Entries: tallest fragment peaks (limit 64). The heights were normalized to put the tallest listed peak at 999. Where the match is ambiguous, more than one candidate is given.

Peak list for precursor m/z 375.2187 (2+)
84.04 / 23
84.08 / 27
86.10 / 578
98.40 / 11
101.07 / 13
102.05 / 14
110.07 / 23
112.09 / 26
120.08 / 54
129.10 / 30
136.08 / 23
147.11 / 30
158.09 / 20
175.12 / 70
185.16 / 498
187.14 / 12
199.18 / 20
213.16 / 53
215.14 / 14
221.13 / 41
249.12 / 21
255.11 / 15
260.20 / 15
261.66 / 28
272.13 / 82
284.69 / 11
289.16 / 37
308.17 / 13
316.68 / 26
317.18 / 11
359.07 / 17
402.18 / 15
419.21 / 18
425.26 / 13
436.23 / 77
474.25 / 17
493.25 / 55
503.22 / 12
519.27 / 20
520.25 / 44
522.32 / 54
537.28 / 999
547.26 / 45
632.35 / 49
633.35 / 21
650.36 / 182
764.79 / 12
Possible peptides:
1. VLFAGSR | moderate, 70%
Identified fragments: 86.10: imm(L/I); 112.09: imm(R-NH3); 120.08: imm(F); 158.09: y1-NH3; 175.12: y1; 185.16: a2; 213.16: b2; 316.68: y6-H2O²⁺; 519.27: y5-H2O; 520.25: y5-NH3; 537.28: y5; 632.35: y6-H2O; 633.35: y6-NH3; 650.36: y6

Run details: The material is from Mus musculus. Digestion protease: trypsin. Fragment spectra were generated by HCD and measured on Orbitrap Exploris 480.